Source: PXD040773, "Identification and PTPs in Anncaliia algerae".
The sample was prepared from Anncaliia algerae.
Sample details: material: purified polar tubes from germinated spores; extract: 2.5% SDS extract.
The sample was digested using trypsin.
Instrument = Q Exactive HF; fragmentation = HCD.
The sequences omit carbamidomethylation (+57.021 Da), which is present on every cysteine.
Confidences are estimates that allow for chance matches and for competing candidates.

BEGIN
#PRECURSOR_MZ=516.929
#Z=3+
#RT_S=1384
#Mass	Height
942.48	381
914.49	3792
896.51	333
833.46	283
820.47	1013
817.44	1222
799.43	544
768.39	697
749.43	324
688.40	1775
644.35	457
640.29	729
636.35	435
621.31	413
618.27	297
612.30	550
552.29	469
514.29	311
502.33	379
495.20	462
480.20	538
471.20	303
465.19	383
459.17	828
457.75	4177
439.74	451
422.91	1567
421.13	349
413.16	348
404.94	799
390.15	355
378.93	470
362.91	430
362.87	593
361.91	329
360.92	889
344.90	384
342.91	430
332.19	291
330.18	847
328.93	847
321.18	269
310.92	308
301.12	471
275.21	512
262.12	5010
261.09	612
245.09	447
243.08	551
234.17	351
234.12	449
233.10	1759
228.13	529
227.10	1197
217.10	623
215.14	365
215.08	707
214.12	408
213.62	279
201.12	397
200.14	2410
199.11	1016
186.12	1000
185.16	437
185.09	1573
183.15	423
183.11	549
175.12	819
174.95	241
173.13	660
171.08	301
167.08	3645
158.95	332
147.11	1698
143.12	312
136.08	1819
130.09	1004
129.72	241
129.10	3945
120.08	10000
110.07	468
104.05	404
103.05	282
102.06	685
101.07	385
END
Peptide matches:
  EMFNIPEGENIKK [99%]
PTMs: none
Chemical formula: C68H109N17O22S
Calculated monoisotopic mass: 1547.7654 Da
Matched intensity: 43%
Bonds covered: 8 of 12
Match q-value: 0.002
Protein: 40S ribosomal protein S6 (H312_01338, A0A059F238)
Residues: 142-154
Taxon: Anncaliia algerae
Measured neutral mass: 1547.765 Da
Stretches of unproven order: E1-M2, F3-N4, G8-E9, N10-I11
Explained peaks: 147.11 is y1+; 275.21 is y2+; 502.33 is y4+; 688.40 is y6+; 817.44 is y7+; 914.49 is y8+; 457.75 is y8++; 514.29 is y9++; 261.09 is b2+; 129.10 is y1-H2O+; 130.09 is y1-NH3+; 799.43 is y7-H2O+; 243.08 is b2-H2O+; 390.15 is b3-H2O+; 102.06 is a1+; 233.10 is a2+; 301.12 is int GEN; 640.29 is int PEGENI; 104.05 is Imm-M; 120.08 is Imm-F